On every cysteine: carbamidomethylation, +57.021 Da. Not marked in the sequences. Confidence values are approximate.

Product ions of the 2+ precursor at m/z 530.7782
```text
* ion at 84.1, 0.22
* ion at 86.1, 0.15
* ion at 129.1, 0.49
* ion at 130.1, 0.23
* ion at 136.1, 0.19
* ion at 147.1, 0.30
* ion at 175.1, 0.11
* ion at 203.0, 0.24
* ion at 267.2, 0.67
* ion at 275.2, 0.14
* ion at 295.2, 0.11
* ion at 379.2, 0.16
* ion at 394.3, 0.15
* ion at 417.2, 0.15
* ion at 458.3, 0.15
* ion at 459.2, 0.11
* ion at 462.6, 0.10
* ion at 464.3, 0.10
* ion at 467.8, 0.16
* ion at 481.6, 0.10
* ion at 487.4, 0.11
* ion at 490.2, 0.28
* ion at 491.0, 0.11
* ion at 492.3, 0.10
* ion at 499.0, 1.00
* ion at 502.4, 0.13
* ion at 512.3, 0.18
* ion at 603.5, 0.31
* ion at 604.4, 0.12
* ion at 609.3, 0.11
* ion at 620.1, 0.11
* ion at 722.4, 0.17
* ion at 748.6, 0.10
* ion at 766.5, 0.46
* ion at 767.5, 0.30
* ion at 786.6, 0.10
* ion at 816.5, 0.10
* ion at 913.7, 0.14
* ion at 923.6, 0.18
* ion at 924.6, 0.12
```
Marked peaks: [(267.2, "a2"), (129.1, "y1-H2O"), (766.5, "y6"), (603.5, "y5"), (147.1, "y1"), (767.5, "y6 iso1"), (136.1, "Y immonium"), (86.1, "L/I immonium"), (458.3, "b3"), (913.7, "y7"), (275.2, "y2"), (502.4, "y4"), (604.4, "y5 iso1"), (295.2, "b2"), (748.6, "y6-H2O")]
Top candidate: M[+15.9949]FYTNLKK 99%
Mods: oxidation on M1 | Calculated monoisotopic mass: 1059.5423 Da | Precursor error: -0.4 ppm | Share of listed intensity explained: 46% | Bonds covered: 6 of 7 | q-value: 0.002 | Observed mass: 1059.542 Da | Order not shown by the fragments: N5-L6

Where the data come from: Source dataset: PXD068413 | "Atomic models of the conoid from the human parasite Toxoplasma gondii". The sample comes from Toxoplasma gondii. The enzyme used for digestion was trypsin. Measurements were performed with Orbitrap Eclipse as the instrument. Fragment masses are of low resolution, good to about 0.5 m/z.